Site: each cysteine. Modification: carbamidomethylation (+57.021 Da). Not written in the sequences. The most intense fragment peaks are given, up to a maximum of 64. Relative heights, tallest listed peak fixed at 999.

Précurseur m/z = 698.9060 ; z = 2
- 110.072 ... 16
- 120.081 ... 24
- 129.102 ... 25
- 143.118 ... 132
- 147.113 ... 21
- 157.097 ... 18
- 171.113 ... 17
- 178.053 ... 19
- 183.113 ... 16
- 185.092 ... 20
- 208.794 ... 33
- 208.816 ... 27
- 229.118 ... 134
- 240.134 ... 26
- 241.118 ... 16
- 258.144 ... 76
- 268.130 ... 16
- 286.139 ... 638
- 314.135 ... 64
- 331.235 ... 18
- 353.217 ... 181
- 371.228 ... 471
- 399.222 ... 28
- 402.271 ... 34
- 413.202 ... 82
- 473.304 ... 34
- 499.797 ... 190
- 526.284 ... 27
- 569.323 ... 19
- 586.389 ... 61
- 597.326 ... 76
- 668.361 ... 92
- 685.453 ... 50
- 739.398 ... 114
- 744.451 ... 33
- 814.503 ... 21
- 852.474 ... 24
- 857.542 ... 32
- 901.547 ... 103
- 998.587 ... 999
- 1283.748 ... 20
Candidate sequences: {"LDGIPSEVLAAALK": "99%"}
PTMs: none | Theoretical neutral mass: 1395.7973 Da | Error: +0.1 ppm | Cleavages seen: 10 of 13 | Source protein: Polyribonucleotide nucleotidyltransferase (pnp, A0A9R0UBP2) | Order taken from the database: L1-D2, P5-S6, A12-L13
Annotated peaks: 129.102 = y1-H2O, 143.118 = int. GI-CO, 147.113 = y1, 157.097 = int. PS-CO, 171.113 = int. GI, 185.092 = int. PS, 229.118 = b2, 258.144 = a3, 268.130 = b3-H2O, 286.139 = b3, 314.135 = int. PSE, 331.235 = y3, 371.228 = a4, 399.222 = b4, 402.271 = y4, 413.202 = int. PSEV, 473.304 = y5, 499.797 = y10²⁺, 526.284 = int. PSEVL, 586.389 = y6, 597.326 = int. PSEVLA, 685.453 = y7, 814.503 = y8, 998.587 = y10

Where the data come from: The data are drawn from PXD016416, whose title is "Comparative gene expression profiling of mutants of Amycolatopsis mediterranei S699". Sample origin: Amycolatopsis mediterranei S699. Sample conditions: material: cells. The proteins had been digested by trypsin. Acquisition was done on Q Exactive.